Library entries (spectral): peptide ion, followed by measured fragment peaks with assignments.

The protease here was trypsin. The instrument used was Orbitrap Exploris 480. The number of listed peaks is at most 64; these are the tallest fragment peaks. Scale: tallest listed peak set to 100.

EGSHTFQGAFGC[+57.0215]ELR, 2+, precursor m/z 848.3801
101.071 9 immonium Q
110.071 17 immonium H
120.081 15 immonium F
127.086 11
129.102 23
143.081 6
147.113 9
171.076 19
175.119 10 y1
183.113 10
185.091 7
211.107 7
216.134 6
228.134 25
240.097 6
258.108 6
300.118 17
307.143 23
313.187 15
365.158 8
393.150 8 b4-H2O
411.161 7 b4
428.177 27
454.211 12
494.199 8 b5-H2O
512.209 7 b5
555.266 8
622.285 6
634.298 7 y5
642.289 13
643.797 12
669.359 8
679.306 8
687.311 15
719.839 12
726.831 10
735.838 100
763.371 8
781.365 7 y6
782.334 14
784.349 10
792.860 19
802.321 21
830.374 10
839.371 16 precursor-H2O^2
852.402 6 y7
909.423 21 y8
915.408 15
953.485 6
954.473 7
1010.504 8
1011.499 13
1029.451 23
1037.483 15 y9
1049.451 11
1106.477 10
1158.493 32
1164.520 6
1184.551 22 y10
1268.586 8
1285.596 19 y11
1286.593 27 y11 iso1
1373.615 15
1470.669 32
Estimated confidence: 99%